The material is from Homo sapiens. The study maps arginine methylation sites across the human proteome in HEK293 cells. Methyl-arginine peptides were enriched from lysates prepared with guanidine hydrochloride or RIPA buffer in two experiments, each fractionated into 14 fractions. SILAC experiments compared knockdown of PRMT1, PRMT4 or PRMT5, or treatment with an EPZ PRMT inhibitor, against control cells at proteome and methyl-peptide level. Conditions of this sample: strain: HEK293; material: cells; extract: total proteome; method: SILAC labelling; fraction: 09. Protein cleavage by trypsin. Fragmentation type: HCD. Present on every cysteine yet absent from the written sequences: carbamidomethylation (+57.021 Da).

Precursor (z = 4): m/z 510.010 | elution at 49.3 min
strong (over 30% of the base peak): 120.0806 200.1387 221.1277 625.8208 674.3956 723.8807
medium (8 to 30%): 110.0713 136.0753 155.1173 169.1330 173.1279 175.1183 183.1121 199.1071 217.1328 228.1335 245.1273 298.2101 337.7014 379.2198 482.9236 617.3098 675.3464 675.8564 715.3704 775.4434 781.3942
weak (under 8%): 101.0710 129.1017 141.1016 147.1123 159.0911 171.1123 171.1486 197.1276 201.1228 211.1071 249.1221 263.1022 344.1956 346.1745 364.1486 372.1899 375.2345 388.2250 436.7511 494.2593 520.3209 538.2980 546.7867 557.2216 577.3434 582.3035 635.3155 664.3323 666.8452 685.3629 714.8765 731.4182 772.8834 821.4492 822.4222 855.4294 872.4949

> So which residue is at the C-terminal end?
R, that is, arginine.

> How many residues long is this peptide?
It contains 17 residues.

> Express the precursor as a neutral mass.
It is 2036.011 Da, since (m/z − 1.00728) × 4 gives that value.

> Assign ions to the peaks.
175.1183 y1 +R, 375.2345 y3 +LS, 538.2980 y4 +Y, 685.3629 y5 +F, 822.4222 y6 +H, 546.7867 y8++ +NR, 582.3035 y9++ +A, 625.8208 y10++ +S, 723.8807 y12++ +PV, 482.9236 y12+++, 781.3942 y13++ +D, 228.1335 b2 +NL, 617.3098 y10-NH3++, 666.8452 y11-NH3++, 714.8765 y12-H2O++, 715.3704 y12-NH3++, 772.8834 y13-NH3++, 211.1071 b2-NH3, 200.1387 a2, 169.1330 PV-CO internal, 173.1279 LS-CO internal, 183.1121 LS-H2O internal, 197.1276 PV internal, 201.1228 LS internal, 221.1277 TF-CO internal, 249.1221 TF internal, 263.1022 FD internal, 364.1486 TFD internal, 110.0713 H immonium, 120.0806 F immonium, 136.0753 Y immonium

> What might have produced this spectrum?
1) NLTFDPVSANRHFYLSR: 99%

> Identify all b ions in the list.
b2.